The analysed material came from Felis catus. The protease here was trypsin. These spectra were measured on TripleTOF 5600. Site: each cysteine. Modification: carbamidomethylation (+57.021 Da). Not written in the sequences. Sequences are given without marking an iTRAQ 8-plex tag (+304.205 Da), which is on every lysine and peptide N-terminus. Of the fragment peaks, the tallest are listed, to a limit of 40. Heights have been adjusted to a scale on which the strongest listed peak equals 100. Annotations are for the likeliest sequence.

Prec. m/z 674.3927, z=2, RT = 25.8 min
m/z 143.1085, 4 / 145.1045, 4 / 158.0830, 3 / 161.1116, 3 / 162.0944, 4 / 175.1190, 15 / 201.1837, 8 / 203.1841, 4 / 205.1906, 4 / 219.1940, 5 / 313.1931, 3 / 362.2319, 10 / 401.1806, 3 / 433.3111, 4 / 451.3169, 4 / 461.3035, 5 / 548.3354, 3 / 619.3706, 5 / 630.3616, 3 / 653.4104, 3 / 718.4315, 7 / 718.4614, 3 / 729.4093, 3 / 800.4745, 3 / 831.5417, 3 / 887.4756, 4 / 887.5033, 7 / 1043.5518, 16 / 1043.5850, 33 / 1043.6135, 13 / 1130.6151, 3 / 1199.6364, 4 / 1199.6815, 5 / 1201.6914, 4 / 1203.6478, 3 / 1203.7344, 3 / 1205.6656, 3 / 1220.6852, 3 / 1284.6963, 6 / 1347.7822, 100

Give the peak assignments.
y1+ +R at 175.1190 | y6+ at 630.3616 | y8+ +AV at 800.4745 | y9+ +S at 887.5033 | b1+ +G at 362.2319 | b2+ +V at 461.3035 | b3+ +S at 548.3354 | b4+ +A at 619.3706 | b5+ +V at 718.4315 | y4-NH3+ at 401.1806 | a2+ at 433.3111

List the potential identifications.
GVSAVIVGADR - 0.99

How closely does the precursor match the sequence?
Using the theoretical m/z of 674.3985, one obtains an error of -8.6 ppm.

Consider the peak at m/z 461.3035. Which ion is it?
The m/z 461.3035 peak is b2+, meaning the first 2 residues (GV), charge 1+.

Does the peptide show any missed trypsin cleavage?
It has none.

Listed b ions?
b1, b2, b3, b4 and b5.